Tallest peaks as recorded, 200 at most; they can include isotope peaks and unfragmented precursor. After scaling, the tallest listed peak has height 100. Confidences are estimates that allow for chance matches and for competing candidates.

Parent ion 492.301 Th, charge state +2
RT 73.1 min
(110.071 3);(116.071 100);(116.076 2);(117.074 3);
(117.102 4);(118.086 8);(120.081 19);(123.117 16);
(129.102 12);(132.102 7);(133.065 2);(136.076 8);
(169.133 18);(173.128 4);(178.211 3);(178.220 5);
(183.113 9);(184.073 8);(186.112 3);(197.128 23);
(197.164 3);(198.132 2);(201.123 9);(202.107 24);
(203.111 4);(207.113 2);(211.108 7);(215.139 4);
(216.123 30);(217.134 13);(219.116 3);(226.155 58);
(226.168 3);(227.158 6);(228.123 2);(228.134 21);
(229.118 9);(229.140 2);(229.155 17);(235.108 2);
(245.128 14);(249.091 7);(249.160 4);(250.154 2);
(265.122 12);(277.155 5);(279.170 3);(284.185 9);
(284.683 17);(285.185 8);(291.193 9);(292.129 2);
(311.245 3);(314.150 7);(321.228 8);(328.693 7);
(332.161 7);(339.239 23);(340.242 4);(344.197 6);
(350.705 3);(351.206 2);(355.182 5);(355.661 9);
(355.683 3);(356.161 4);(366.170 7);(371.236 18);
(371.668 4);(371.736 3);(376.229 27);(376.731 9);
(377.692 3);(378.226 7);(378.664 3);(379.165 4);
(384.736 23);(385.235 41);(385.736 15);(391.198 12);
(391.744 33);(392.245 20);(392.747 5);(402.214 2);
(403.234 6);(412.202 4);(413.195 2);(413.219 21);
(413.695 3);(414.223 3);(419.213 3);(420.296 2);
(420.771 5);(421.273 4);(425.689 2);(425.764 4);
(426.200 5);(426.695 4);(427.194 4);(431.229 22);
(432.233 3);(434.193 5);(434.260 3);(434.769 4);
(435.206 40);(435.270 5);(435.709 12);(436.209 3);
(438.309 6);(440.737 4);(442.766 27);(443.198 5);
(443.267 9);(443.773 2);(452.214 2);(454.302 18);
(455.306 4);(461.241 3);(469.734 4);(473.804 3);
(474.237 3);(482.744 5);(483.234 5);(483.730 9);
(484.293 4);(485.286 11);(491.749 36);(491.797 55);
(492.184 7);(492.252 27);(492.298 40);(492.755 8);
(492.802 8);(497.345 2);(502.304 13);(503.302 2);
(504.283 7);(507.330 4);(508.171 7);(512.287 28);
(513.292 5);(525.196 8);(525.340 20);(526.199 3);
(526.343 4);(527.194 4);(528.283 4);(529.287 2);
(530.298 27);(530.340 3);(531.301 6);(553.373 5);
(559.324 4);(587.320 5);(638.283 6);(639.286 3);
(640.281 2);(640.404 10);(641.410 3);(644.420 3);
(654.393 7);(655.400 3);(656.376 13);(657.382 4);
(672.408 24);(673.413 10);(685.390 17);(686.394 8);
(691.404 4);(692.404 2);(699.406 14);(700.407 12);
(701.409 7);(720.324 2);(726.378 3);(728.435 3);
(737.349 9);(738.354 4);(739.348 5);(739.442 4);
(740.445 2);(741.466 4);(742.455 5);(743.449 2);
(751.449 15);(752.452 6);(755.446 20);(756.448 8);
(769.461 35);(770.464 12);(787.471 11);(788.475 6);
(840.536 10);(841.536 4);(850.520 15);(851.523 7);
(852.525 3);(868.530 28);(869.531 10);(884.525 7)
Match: VPFSVPKIP
Posterior probability: 99%
Modified residues: none; Molecular formula: C49H78N10O11; Source protein: Interferon-induced 35 kDa protein (IFI35, P80217); Residues whose order the peaks leave open: P6-K7
Assigned peaks:
116.07 y1
117.07 y1 iso1
120.08 imm(F)
169.13 a2
197.13 b2
198.13 b2 iso1
229.16 y2
314.15 int. PFS-H2O
332.16 int. PFS
339.24 y3-H2O
340.24 y3-H2O iso1
344.20 b3
378.23 b7^2
385.24 y7-H2O^2
385.74 y7-H2O^2 iso1
403.23 a4
413.22 b4-H2O
414.22 b4-H2O iso1
425.76 b8-H2O^2
431.23 b4
432.23 b4 iso1
434.77 b8^2
435.27 b8^2 iso1
438.31 int. VPKI
442.77 y8^2
443.27 y8^2 iso1
454.30 y4
455.31 y4 iso1
492.30 prec^2
492.80 prec^2 iso1
502.30 a5
503.30 a5 iso1
512.29 b5-H2O
513.29 b5-H2O iso1
528.28 int. PFSVP
529.29 int. PFSVP iso1
530.30 b5
531.30 b5 iso1
553.37 y5
640.40 y6
641.41 y6 iso1
656.38 int. PFSVPK
657.38 int. PFSVPK iso1
755.45 b7
756.45 b7 iso1
769.46 y7-H2O
770.46 y7-H2O iso1
787.47 y7
788.48 y7 iso1
840.54 a8
841.54 a8 iso1
850.52 b8-H2O
851.52 b8-H2O iso1
852.53 b8-H2O iso2
868.53 b8
869.53 b8 iso1
884.53 y8

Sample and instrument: The sample was taken from Homo sapiens. The sample: extract: HLA-I bound peptides (immunoprecipitation). Measurement was carried out with no protease digestion. Fragmentation by HCD; spectra measured on Orbitrap Fusion Lumos.